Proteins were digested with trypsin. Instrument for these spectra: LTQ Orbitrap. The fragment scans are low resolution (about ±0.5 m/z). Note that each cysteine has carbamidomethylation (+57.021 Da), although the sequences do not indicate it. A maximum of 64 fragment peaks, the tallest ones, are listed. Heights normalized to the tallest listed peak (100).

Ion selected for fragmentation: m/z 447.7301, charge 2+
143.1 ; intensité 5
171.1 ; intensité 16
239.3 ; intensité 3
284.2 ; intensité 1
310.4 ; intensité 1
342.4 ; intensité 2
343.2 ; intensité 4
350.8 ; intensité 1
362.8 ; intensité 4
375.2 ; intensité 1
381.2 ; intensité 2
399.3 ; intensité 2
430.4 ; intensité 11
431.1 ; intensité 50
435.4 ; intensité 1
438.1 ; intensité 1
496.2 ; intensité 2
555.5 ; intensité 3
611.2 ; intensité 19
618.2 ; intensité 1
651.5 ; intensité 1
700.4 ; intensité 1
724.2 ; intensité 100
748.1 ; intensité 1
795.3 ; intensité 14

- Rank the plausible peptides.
  VAIDDAYK
P(correct): 99%

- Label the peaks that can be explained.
  143.1 [a2], 171.1 [b2], 284.2 [b3], 362.8 [y6^2], 611.2 [y5], 724.2 [y6], 795.3 [y7]

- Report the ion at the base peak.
  The ion observed at m/z 724.2 is y6. It represents the last 6 residues (IDDAYK), charge 1+.

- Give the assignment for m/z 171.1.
  m/z 171.1 represents b2, namely the first 2 residues (VA), charge 1+.